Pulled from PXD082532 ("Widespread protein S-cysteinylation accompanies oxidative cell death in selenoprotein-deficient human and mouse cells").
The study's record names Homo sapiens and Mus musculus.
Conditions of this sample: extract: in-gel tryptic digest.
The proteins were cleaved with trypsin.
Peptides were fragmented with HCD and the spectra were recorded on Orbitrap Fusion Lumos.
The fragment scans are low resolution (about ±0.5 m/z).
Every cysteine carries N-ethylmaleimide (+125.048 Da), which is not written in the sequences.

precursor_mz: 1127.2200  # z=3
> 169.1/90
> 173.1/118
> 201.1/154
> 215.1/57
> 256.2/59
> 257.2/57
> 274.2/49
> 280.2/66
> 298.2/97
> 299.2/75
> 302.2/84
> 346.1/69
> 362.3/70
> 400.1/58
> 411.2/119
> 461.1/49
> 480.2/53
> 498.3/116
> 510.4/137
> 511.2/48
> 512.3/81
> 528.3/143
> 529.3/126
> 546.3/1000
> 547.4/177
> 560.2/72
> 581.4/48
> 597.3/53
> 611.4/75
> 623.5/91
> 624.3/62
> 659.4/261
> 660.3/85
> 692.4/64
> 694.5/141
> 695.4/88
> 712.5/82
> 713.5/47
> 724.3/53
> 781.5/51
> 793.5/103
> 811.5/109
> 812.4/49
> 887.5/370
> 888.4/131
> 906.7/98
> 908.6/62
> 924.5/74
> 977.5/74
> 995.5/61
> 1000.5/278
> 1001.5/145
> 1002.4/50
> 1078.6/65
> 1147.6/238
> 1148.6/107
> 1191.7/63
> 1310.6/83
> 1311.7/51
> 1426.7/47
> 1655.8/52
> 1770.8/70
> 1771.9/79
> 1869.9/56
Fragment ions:
ion	m/z
y3	362.3
y5	546.3
y6	659.4
y7	887.5
y8	1000.5
y9	1147.6
y10	1310.6
y13	1655.8
y14	1770.8
y15	1869.9
b2	201.1
b3	302.2
b5	498.3
b7	712.5
b8	811.5
b9	924.5
b10	995.5
y5-H2O	528.3
b5-H2O	480.2
b6-H2O	581.4
b7-H2O	694.5
b8-H2O	793.5
b9-H2O	906.7
b10-H2O	977.5
a2	173.1
a3	274.2
y5 isotope	547.4
y6 isotope	660.3
b8 isotope	812.4
y7 isotope	888.4
y8 isotope	1001.5
y9 isotope	1148.6
y10 isotope	1311.7
y14 isotope	1771.9
Suggested sequence: SLTPVTLVLAEDGTIVDDDDYFLCLPSNTK
Confidence in the match: 0.99
Modifications: only the fixed ones | Formula: C150H235N33O53S | Monoisotopic mass: 3378.6429 Da | Mass error: -1.4 ppm | Organism: Homo sapiens | Observed mass: 3378.638 Da | Residues whose order the peaks leave open: S1-L2, P4-V5, T6-L7, E11-I15, P26-S27, N28-K30